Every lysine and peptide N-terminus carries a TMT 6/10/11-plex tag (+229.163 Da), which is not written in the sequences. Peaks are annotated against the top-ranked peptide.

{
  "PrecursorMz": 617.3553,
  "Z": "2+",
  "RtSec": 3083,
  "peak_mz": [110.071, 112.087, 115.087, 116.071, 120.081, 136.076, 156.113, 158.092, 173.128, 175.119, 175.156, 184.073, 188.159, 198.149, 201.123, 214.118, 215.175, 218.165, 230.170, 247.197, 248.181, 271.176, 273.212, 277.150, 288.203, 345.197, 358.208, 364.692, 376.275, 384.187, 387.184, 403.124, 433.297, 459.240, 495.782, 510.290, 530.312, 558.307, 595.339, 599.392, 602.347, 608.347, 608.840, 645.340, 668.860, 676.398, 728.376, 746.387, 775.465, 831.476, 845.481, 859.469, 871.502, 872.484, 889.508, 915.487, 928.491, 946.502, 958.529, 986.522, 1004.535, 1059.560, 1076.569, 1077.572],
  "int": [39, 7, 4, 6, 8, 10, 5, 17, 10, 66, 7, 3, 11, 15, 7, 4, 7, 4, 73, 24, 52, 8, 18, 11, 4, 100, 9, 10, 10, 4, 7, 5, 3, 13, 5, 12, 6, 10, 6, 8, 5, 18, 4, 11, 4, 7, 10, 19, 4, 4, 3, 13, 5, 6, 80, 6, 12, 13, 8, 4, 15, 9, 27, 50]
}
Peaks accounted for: y1 +R 175.12 | y2 +L 288.20 | y6 676.40 | y7 +V 775.47 | y8 +N 889.51 | b1 +N[+0.9840] 345.20 | b2 +N 459.24 | b3 +V 558.31 | b4 +S 645.34 | b5 +T 746.39 | b6 +L 859.47 | b7 +S 946.50 | y1-NH3 158.09 | y2-NH3 271.18 | y3-NH3 358.21 | y8-H2O 871.50 | y8-NH3 872.48 | b5-H2O 728.38 | b7-H2O 928.49 | a3 530.31 | a6 831.48 | parent-H2O^2+ 608.35 | parent-NH3^2+ 608.84 | LS-CO internal 173.13 | LS internal 201.12 | NV internal 214.12 | imm(R-NH3) 112.09 | whole tag 230.17
Call: N[+0.9840]NVSTLSLR
Estimated confidence: almost certain
Elemental formula: C49[13C]4H93N14[15N]O18 | Theoretical neutral mass: 1232.6928 Da | Mass error: +2.7 ppm | Share of listed intensity explained: 56% | Species: Plasmodium falciparum | Neutral mass: 1232.696 Da

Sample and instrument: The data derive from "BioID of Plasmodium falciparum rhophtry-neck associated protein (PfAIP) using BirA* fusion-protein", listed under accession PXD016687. The sample material stems from Plasmodium falciparum. The sample was digested using trypsin.